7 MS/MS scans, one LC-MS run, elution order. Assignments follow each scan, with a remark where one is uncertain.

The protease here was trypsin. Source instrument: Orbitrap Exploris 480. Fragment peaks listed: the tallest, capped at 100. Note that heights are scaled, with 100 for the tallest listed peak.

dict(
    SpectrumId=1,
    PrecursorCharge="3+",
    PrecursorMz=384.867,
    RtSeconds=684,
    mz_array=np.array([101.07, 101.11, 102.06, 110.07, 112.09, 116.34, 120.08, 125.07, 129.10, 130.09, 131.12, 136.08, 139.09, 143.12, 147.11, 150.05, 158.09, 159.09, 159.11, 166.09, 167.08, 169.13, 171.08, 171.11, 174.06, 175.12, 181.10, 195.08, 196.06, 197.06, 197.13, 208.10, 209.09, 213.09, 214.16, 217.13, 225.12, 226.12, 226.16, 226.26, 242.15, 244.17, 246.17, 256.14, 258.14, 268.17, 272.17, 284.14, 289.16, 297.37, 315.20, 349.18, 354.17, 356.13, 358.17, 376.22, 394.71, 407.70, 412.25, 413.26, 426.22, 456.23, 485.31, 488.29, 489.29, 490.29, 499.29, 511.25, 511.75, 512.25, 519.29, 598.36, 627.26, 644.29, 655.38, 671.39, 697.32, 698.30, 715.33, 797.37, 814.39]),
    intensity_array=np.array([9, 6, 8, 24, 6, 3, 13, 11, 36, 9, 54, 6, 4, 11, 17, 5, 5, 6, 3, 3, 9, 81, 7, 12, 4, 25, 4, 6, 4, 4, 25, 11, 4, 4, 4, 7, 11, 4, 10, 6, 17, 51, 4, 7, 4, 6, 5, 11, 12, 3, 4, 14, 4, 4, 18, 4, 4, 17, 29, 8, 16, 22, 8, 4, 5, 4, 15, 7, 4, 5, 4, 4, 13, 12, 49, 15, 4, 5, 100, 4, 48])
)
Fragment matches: immonium Q = 101.07, immonium H = 110.07, immonium R-NH3 = 112.09, y1-NH3 = 158.09, immonium W = 159.09, y1 = 175.12, a2 = 214.16, b2-NH3 = 225.12, b2 = 242.15, int(PVA) = 268.17, y2 = 289.16, y5++ = 358.17, y6++ = 407.70, y3 = 426.22, y7++ = 456.23, y8-NH3++ = 511.75, y4-NH3 = 627.26, y4 = 644.29, y5-NH3 = 698.30, y5 = 715.33, y6-NH3 = 797.37, y6 = 814.39
Call: IQPVAW(+31.99)HNR [0.90]
Modifications: dioxidation on W6
Molecular formula: C51H77N17O14
Cleavages seen: 7 of 8
Precursor neutral mass: 1151.579 Da
Residues the ladder does not order: I1-Q2

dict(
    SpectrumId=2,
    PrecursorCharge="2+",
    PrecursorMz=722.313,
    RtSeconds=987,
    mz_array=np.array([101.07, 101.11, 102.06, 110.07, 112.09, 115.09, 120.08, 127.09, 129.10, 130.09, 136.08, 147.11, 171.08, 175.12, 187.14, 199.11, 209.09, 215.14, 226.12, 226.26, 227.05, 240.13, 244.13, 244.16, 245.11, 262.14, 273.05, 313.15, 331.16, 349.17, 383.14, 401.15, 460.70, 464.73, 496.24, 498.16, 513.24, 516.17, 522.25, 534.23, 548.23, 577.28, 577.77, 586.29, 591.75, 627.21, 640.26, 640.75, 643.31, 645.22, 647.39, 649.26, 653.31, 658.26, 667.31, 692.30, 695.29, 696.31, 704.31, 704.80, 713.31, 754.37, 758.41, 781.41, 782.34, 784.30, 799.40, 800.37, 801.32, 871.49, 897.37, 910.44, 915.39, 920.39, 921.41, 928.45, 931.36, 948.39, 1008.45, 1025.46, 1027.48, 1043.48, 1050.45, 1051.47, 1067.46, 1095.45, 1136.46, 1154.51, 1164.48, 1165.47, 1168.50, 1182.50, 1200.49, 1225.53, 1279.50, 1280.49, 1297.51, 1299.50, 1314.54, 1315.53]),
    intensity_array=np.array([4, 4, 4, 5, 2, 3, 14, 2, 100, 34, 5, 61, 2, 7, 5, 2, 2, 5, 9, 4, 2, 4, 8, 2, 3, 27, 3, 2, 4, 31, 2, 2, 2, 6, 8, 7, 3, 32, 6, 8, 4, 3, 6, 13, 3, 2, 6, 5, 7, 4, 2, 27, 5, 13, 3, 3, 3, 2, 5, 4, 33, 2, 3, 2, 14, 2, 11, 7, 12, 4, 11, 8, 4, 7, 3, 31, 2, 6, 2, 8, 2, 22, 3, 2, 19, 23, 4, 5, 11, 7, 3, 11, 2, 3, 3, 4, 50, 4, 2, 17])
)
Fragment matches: immonium K = 101.11, immonium E = 102.06, immonium R-NH3 = 112.09, immonium F = 120.08, y1-H2O = 129.10, y1-NH3 = 130.09, y1 = 147.11, y2-H2O = 244.13, y2-NH3 = 245.11, y2 = 262.14, b2 = 273.05, y5-H2O++ = 313.15, y3-H2O = 331.16, y3 = 349.17, b3-H2O = 383.14, b3 = 401.15, y7++ = 464.73, y4 = 496.24, b4-H2O = 498.16, y8-H2O++ = 513.24, b4 = 516.17, y8++ = 522.25, b8++ = 548.23, y9-H2O++ = 577.28, y9++ = 586.29, b9++ = 591.75, b5-H2O = 627.21, b10-H2O++ = 640.26, b10-NH3++ = 640.75, y5 = 643.31, b5 = 645.22, b10++ = 649.26, p-H2O++ = 713.31, y6-H2O = 781.41, y6 = 799.40, b6 = 801.32, y7-H2O = 910.44, a7 = 920.39, y7 = 928.45, b7-NH3 = 931.36, b7 = 948.39, y8-H2O = 1025.46, y8 = 1043.48, a8 = 1067.46, b8 = 1095.45, b9-H2O = 1164.48, b9-NH3 = 1165.47, b9 = 1182.50, b10-H2O = 1279.50, b10-NH3 = 1280.49, b10 = 1297.51
Call: C(+39.99)EKDERFFSDK [0.75]
Precursor neutral mass: 1442.611 Da

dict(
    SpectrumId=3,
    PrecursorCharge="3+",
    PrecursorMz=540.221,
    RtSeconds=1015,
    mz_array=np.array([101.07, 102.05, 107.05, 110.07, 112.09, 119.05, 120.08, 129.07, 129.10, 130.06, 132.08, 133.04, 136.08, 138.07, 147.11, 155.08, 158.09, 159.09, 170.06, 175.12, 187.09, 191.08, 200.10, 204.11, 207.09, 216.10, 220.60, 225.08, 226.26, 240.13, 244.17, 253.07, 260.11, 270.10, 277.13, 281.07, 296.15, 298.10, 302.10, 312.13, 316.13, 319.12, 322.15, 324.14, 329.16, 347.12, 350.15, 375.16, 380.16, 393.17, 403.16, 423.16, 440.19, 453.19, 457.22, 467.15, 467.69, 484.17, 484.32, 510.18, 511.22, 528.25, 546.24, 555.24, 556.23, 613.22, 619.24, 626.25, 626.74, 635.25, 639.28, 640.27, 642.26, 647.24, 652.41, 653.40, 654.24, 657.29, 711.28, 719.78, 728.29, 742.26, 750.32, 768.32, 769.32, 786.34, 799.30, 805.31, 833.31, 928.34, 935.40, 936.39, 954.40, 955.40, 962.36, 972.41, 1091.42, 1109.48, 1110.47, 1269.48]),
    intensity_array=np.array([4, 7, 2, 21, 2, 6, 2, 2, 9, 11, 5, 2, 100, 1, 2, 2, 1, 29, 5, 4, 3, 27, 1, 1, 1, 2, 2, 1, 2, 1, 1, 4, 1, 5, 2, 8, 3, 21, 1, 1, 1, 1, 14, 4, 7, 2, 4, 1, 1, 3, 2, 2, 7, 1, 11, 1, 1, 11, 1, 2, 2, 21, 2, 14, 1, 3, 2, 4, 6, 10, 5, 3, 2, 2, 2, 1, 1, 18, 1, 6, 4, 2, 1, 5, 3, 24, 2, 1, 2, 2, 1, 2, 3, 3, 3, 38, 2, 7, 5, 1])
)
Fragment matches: immonium Q = 101.07, immonium E = 102.05, immonium H = 110.07, immonium R-NH3 = 112.09, immonium C(cam) = 133.04, immonium Y = 136.08, y1-NH3 = 158.09, immonium W = 159.09, y1 = 175.12, int(AQ) = 200.10, y4-NH3++ = 220.60, int(C(+57.02)H-CO) = 270.10, int(HW-CO) = 296.15, int(C(+57.02)H) = 298.10, y3-NH3 = 312.13, int(WE) = 316.13, int(WC(+57.02)-CO) = 319.12, a2 = 322.15, int(HW) = 324.14, y3 = 329.16, int(WC(+57.02)) = 347.12, b2 = 350.15, y4-NH3 = 440.19, int(HWE) = 453.19, y4 = 457.22, int(WC(+57.02)H) = 484.17, b3 = 510.18, y5-NH3 = 511.22, y5 = 528.25, y9-H2O++ = 546.24, y9++ = 555.24, int(C(+57.02)HWE) = 613.22, a4 = 619.24, y10-H2O++ = 626.25, y10-NH3++ = 626.74, y10++ = 635.25, y6-H2O = 639.28, y6-NH3 = 640.27, b4 = 647.24, y6 = 657.29, y11-NH3++ = 719.78, y11++ = 728.29, y7-H2O = 768.32, y7-NH3 = 769.32, y7 = 786.34, b5 = 833.31, y8-H2O = 954.40, y8-NH3 = 955.40, b6 = 962.36, y8 = 972.41, y9 = 1109.48
Call: YWC(+57.02)HWEEAQN(-17.03)GR [0.75]
Precursor neutral mass: 1617.641 Da

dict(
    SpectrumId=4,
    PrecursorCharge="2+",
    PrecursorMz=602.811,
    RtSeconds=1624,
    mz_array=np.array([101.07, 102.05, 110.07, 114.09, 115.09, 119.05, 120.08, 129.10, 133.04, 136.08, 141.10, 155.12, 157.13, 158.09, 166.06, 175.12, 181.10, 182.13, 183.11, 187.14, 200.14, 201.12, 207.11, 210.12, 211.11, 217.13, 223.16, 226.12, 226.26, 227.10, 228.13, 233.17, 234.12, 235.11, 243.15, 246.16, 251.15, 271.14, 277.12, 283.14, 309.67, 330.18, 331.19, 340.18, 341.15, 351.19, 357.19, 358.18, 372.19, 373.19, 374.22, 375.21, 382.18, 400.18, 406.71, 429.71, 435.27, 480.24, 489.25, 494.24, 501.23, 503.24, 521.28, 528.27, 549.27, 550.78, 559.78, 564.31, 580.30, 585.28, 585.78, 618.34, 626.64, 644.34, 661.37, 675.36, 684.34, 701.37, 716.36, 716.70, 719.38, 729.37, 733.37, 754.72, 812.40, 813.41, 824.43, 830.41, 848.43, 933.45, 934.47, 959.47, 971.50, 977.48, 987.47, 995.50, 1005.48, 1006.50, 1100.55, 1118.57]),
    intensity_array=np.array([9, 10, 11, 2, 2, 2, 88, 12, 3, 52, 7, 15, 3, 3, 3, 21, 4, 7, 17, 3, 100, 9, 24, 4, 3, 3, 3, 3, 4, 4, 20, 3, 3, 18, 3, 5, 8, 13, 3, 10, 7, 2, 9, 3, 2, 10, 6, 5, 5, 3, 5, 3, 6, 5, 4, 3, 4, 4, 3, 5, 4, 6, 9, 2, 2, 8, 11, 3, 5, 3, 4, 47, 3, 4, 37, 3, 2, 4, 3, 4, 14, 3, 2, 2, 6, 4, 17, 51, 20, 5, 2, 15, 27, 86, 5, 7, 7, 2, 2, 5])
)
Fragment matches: immonium Q = 101.07, immonium F = 120.08, y1-NH3 = 158.09, y1 = 175.12, a2 = 200.14, b2-H2O = 210.12, b2-NH3 = 211.11, b2 = 228.13, y2 = 246.16, y5++ = 309.67, y6-H2O++ = 351.19, b3-H2O = 357.19, b3-NH3 = 358.18, int(IFE(-18.01)) = 372.19, int(PFQ) = 373.19, y3 = 374.22, b3 = 375.21, y7-H2O++ = 406.71, y8-H2O++ = 480.24, y8++ = 489.25, y4 = 521.28, y5 = 618.34, y6-H2O = 701.37, y6 = 719.38, y7-H2O = 812.40, y7 = 830.41, b8 = 959.47, y8 = 977.48
Call: NIFE(-18.01)TPFQAR [0.80]; or NIFET(-18.01)PFQAR [0.10]
Precursor neutral mass: 1203.607 Da

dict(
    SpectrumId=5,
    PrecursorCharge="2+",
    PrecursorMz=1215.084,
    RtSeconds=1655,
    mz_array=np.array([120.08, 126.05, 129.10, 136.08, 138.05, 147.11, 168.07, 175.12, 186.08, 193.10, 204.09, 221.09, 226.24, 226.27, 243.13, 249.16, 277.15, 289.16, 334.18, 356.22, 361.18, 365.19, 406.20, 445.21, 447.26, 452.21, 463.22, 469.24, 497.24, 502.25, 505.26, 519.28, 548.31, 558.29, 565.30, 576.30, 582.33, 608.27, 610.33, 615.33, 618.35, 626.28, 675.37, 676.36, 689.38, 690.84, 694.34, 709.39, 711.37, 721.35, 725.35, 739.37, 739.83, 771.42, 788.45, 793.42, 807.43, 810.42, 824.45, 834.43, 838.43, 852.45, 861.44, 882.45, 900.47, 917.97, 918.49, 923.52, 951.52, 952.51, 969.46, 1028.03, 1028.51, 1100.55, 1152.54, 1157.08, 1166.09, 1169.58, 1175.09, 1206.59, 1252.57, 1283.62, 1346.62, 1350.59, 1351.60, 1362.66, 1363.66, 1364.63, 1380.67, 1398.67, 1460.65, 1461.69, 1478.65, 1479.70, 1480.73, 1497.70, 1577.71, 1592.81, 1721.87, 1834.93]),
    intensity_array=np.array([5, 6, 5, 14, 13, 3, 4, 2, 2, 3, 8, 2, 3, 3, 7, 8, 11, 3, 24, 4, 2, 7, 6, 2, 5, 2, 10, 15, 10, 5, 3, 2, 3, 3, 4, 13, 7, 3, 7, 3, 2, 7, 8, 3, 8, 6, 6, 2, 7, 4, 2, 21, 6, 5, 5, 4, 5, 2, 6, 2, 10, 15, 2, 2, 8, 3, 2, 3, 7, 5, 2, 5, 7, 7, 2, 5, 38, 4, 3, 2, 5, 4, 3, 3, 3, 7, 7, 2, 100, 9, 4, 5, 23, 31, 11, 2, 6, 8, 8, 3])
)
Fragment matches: y1-H2O = 129.10, immonium Y = 136.08, y1 = 147.11, int(GY-CO) = 193.10, int(GY) = 221.09, int(LE) = 243.13, a2 = 249.16, b2 = 277.15, b3 = 334.18, int(LEI) = 356.22, y3 = 365.19, int(YLE) = 406.20, int(LGYL) = 447.26, int(GYLE) = 463.22, a4 = 469.24, b4 = 497.24, y4 = 502.25, int(YLEI) = 519.28, a5 = 582.33, b5 = 610.33, y5 = 615.33, y12-H3PO4++ = 690.84, a6 = 711.37, b6-H2O = 721.35, b6 = 739.37, y12++ = 739.83, y6 = 771.42, a7 = 824.45, b7-H2O = 834.43, b7 = 852.45, y15-H3PO4++ = 861.44, y7-H2O = 882.45, y7 = 900.47, y16-H3PO4++ = 917.97, a8 = 923.52, b8 = 951.52, y18-H3PO4++ = 1028.03, y9 = 1100.55, p-H3PO4++ = 1166.09, y10-H3PO4 = 1169.58, y11-H3PO4 = 1283.62, y12-H3PO4 = 1380.67, y12-H2O = 1460.65, y12 = 1478.65, y13 = 1577.71, y15-H3PO4 = 1721.87, y16-H3PO4 = 1834.93
Call: YLGYLEIVPNS(+79.97)AEERLHSMK [0.98]
Modifications: phosphorylation on S11
Molecular formula: C105H166N27O35PS
Cleavages seen: 14 of 19
Precursor neutral mass: 2428.153 Da
Residues the ladder does not order: Y1-L2, P9-S11, A12-E13, S18-M19

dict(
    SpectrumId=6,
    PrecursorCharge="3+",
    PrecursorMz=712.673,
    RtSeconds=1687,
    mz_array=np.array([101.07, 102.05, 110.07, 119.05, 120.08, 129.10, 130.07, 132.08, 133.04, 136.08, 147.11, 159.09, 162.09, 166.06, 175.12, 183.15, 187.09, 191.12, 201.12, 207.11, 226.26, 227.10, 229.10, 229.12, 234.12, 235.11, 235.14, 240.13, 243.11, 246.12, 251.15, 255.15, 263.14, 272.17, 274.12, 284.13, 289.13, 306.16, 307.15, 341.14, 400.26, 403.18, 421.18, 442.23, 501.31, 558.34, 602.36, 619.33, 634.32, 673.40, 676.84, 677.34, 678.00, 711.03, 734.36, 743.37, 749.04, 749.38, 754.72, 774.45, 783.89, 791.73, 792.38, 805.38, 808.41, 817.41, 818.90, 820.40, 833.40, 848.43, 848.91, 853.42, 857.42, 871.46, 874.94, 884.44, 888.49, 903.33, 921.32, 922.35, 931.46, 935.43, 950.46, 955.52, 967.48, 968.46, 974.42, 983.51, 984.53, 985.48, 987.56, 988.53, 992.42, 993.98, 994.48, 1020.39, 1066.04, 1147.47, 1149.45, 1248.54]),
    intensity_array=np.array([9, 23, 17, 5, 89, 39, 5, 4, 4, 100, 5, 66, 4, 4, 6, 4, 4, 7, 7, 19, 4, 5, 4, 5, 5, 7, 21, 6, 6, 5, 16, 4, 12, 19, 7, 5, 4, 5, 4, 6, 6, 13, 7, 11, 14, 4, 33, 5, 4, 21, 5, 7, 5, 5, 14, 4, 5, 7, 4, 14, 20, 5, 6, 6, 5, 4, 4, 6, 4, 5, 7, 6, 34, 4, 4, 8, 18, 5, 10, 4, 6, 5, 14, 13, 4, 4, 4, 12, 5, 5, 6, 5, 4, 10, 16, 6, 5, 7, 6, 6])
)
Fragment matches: immonium E = 102.05, immonium F = 120.08, immonium W = 159.09, y1 = 175.12, a2 = 207.11, b2 = 235.11, y2-NH3 = 255.15, y2 = 272.17, y3 = 400.26, b3-H2O = 403.18, b3 = 421.18, int(VEVN) = 442.23, y4 = 501.31, y5 = 602.36, y6 = 673.40, y7 = 774.45, y8-NH3 = 871.46, y8 = 888.49, b7-H2O = 903.33, b7 = 921.32, y9 = 987.56, b8 = 1020.39, b9 = 1149.45, b10 = 1248.54
Call: FSWFVDDVEVNTATTKPR plus an aluminium ion in place of three protons (+23.958 Da), site not determined [0.90]
Precursor neutral mass: 2134.997 Da

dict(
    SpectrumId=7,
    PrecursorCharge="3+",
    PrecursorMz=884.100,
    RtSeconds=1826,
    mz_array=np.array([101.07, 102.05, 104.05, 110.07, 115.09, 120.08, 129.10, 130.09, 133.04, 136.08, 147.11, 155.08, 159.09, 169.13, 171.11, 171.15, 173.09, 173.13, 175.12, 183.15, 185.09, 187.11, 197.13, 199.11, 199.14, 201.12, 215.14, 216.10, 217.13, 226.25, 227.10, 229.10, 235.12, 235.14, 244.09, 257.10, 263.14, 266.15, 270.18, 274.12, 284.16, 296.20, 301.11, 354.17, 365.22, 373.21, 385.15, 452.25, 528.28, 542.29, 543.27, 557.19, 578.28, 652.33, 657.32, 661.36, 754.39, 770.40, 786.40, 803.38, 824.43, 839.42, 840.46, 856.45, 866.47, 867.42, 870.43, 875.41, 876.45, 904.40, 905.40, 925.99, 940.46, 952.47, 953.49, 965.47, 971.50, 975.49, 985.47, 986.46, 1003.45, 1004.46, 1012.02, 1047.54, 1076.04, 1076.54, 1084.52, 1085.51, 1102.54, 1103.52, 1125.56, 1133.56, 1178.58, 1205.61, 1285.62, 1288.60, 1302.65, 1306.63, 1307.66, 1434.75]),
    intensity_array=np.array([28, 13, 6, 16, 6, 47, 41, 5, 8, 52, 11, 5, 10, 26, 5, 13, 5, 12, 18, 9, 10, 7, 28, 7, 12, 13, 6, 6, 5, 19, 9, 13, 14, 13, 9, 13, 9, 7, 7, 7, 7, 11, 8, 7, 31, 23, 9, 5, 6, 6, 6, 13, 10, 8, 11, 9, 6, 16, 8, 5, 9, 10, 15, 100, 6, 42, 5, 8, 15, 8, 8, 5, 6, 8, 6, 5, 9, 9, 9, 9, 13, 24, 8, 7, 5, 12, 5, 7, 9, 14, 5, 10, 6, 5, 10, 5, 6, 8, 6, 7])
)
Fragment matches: immonium Q = 101.07, immonium E = 102.05, immonium F = 120.08, y1-H2O = 129.10, y1-NH3 = 130.09, y1 = 147.11, y3++ = 187.11, a2 = 229.10, b2 = 257.10, y3 = 373.21, b3 = 385.15, b5 = 557.19, y7 = 876.45, y16++ = 925.99, y8 = 975.49, y18++ = 1012.02, y19++ = 1047.54, y20++ = 1076.04, y9 = 1076.54, y21++ = 1133.56, y11 = 1306.63, y12 = 1434.75
Call: C(+39.99)LQDGAGDVAFVKETTVFENLPEK [0.75]
Precursor neutral mass: 2649.278 Da